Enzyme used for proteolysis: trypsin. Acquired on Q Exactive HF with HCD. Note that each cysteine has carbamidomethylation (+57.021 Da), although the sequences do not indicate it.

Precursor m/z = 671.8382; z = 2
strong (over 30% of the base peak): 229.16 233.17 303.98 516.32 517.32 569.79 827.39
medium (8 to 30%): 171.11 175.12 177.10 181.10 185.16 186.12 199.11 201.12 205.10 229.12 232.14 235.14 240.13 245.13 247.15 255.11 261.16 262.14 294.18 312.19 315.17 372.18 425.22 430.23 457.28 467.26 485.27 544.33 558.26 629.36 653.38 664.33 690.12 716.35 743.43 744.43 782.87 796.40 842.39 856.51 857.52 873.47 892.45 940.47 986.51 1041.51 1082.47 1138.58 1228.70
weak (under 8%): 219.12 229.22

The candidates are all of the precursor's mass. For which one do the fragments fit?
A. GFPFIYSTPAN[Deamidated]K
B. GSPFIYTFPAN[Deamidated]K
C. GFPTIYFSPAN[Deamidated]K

It's C: GFPTIYFSPAN[Deamidated]K.

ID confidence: almost certain
Fragment ions:
a2 177.10
b2 205.10
y2 262.14
internal PTI-18 294.18
internal PTI 312.19
y3-18 315.17
y4 430.23
y10(2+) 569.79
y6 664.33
y7 827.39
y8 940.47
y9 1041.51
y10 1138.58